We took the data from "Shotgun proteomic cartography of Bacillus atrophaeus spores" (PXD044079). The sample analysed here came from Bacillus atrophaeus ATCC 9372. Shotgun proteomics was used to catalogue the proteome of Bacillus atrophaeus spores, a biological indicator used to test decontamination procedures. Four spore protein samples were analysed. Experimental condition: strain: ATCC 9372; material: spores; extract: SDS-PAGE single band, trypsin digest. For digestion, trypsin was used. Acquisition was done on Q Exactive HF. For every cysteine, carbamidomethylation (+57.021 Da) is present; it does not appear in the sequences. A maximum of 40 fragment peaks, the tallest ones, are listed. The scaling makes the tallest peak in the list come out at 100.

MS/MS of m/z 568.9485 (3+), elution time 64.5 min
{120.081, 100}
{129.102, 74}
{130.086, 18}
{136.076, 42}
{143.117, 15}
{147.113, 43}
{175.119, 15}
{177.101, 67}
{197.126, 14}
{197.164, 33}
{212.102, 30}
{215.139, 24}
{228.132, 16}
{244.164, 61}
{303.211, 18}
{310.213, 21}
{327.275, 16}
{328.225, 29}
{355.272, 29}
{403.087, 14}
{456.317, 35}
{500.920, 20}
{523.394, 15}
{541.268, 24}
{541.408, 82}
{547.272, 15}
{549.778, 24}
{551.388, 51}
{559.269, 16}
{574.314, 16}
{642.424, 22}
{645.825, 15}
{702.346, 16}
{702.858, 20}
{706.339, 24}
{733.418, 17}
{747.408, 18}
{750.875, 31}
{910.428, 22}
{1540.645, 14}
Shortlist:
  GFPNLNNNKFEGEPK (prob. 0.90)
PTMs: none; Molecular formula: C76H113N21O24; Matched intensity: 40%; Bond coverage: 6 of 14; Organism: Bacillus atrophaeus
Explained peaks: y1 147.113, y2 244.164, y5 559.269, y6 706.339, y12 2+ 702.346, y13 2+ 750.875, y13 3+ 500.920, y1-H2O 129.102, y1-NH3 130.086, a2 177.101, imm F 120.081